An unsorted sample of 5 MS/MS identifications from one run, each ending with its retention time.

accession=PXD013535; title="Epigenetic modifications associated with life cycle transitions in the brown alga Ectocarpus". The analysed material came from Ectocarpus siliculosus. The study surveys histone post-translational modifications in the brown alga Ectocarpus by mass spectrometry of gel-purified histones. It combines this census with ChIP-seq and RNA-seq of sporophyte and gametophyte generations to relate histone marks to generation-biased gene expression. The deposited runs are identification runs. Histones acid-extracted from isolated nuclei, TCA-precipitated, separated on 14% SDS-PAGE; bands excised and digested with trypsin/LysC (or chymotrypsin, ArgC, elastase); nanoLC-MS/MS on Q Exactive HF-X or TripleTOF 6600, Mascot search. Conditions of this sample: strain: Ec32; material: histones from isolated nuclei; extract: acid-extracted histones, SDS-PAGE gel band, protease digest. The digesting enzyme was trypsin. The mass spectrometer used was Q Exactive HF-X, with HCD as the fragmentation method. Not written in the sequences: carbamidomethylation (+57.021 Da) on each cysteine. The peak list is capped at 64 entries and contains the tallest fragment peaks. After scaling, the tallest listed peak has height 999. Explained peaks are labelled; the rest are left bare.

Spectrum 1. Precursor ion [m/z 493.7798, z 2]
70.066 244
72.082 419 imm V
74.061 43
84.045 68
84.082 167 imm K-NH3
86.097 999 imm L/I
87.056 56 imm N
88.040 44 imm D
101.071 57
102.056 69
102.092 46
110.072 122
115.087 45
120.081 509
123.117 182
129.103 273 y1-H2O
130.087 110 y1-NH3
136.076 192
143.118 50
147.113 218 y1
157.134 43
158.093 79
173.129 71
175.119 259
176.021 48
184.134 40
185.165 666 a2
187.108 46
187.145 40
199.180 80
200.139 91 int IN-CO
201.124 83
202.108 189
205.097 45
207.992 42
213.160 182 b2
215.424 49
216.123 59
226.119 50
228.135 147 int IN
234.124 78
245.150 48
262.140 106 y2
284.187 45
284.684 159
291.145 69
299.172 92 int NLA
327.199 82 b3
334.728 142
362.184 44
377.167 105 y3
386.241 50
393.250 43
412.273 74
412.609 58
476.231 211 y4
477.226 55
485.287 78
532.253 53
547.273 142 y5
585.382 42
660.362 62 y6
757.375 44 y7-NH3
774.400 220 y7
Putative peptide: VINLAVDDK
Reliability: firm
RT: 44.3 min

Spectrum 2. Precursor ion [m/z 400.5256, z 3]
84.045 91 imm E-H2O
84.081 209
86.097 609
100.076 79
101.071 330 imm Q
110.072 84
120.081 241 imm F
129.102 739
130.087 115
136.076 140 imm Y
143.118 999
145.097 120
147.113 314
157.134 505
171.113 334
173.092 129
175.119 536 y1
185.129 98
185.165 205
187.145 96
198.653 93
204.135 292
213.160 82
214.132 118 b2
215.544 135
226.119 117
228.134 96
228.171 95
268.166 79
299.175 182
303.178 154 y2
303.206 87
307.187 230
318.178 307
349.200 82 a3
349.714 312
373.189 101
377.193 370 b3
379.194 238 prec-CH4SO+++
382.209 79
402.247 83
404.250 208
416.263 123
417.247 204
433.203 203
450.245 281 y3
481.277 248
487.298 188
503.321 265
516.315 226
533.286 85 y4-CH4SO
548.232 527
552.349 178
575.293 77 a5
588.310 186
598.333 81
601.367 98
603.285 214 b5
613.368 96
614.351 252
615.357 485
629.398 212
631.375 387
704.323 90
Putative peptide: GRYPEM[Oxidation]FQR
Reliability: firm
RT: 27.1 min

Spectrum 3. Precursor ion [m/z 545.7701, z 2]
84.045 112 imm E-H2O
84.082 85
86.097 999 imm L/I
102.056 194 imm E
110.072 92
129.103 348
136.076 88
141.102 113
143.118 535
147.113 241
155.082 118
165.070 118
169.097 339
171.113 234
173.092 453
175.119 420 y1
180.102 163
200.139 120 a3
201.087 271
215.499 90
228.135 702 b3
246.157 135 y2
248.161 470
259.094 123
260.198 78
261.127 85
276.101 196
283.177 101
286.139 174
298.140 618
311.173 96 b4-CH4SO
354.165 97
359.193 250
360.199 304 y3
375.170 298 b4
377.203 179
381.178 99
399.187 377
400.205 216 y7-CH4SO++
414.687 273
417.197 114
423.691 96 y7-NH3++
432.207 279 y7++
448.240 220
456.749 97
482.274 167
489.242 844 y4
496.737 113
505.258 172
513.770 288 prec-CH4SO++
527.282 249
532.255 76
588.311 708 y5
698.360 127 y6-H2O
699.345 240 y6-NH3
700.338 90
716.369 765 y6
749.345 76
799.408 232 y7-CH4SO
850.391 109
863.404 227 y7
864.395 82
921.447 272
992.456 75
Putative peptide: GGLM[Oxidation]QVENAR
Reliability: firm
RT: 28.7 min

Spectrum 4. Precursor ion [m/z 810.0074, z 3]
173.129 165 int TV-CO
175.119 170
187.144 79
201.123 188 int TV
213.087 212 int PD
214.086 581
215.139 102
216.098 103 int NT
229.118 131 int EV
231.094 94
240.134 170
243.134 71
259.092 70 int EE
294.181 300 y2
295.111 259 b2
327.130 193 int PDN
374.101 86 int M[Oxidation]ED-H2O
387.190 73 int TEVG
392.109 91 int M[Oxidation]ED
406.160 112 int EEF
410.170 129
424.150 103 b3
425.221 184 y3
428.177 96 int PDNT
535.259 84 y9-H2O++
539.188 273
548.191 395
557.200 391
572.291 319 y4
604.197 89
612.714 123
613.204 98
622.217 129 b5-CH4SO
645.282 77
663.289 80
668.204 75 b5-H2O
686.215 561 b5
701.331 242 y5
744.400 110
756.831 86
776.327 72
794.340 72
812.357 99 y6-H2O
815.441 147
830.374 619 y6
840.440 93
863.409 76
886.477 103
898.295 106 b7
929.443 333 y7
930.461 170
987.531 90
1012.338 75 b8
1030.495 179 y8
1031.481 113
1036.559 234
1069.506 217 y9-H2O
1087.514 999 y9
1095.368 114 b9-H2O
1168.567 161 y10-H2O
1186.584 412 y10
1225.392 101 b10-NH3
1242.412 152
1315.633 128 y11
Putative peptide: FM[Oxidation]EDM[Oxidation]PDNTEVGTVEEFMFK
Reliability: firm
RT: 85.5 min

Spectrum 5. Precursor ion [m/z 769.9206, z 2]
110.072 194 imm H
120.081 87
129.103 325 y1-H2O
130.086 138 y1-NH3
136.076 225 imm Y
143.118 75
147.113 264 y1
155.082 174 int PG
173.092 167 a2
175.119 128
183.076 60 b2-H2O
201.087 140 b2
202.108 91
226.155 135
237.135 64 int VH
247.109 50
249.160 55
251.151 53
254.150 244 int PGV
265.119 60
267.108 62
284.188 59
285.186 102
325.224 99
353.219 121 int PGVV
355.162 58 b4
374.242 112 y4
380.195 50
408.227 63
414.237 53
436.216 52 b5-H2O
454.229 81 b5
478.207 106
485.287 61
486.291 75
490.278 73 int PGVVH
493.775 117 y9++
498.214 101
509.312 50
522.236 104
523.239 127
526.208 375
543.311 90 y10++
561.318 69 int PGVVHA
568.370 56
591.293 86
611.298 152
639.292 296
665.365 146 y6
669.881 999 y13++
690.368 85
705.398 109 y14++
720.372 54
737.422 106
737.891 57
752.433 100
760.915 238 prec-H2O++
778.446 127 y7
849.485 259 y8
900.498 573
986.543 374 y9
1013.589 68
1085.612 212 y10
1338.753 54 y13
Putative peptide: EAPGVVHAIYQGGLK
Reliability: firm
Looks chimeric with: VCEHIPIVLCGNK (2+), giving y4 478.207, b4 526.208, y5 591.293, b5 639.292, y8 900.498, y9 1013.589
RT: 49.5 min